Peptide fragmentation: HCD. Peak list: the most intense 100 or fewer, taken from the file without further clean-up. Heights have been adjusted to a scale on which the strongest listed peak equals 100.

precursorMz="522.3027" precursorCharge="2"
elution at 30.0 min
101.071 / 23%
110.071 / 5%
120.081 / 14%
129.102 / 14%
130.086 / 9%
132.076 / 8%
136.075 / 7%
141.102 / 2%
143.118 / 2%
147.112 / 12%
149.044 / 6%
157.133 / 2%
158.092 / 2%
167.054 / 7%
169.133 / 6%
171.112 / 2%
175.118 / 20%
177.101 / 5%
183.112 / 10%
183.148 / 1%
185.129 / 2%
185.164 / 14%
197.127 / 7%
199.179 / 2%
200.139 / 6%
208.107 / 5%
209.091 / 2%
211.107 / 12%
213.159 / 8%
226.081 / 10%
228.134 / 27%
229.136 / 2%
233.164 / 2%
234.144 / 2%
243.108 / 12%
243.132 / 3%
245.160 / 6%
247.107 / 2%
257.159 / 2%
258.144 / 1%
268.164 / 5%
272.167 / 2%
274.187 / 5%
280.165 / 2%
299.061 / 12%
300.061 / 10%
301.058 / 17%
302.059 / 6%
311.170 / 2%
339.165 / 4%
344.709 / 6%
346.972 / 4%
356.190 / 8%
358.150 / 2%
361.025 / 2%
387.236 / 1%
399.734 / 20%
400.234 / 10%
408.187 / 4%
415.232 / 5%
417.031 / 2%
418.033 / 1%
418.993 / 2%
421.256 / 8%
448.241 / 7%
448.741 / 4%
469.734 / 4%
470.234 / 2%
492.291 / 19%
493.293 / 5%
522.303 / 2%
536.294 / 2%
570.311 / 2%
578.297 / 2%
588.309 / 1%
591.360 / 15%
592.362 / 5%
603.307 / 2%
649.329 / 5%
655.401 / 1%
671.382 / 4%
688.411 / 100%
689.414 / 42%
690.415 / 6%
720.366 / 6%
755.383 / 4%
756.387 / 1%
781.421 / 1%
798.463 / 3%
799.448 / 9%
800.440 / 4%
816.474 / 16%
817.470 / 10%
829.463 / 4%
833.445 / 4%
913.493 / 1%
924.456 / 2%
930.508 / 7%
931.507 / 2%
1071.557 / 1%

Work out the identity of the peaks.
y1 +R at 175.118; y2 +V at 274.187; y3 +F at 421.256; y4 +A at 492.291; y5 +V at 591.360; y6 +P at 688.411; y6++ at 344.709; y7 +Q at 816.474; y8 +N at 930.508; b2 +IN at 228.134; b3 +Q at 356.190; y1-NH3 at 158.092; y2-NH3 at 257.159; y6-NH3 at 671.382; y7-NH3 at 799.448; y8-NH3 at 913.493; b2-NH3 at 211.107; b3-NH3 at 339.165; a2 at 200.139; p++ at 522.303; int. VA-CO at 143.118; int. PV-CO at 169.133; int. VA at 171.112; int. PV at 197.127; int. NQ at 243.108; int. PVA at 268.164; int. PVAF at 415.232; Imm-Q at 101.071; Imm-F at 120.081; b2 iso1 at 229.136; y4 iso1 at 493.293; y5 iso1 at 592.362; y6 iso1 at 689.414; y6 iso2 at 690.415; y7 iso1 at 817.470; y8 iso1 at 931.507

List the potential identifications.
#1 INQPVAFVR	99%

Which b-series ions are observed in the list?
b2 and b3.

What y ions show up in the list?
y1, y2, y3, y4, y5, y6, y7 and y8.

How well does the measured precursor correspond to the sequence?
The deviation from the calculated m/z of 522.3035 is -1.5 ppm.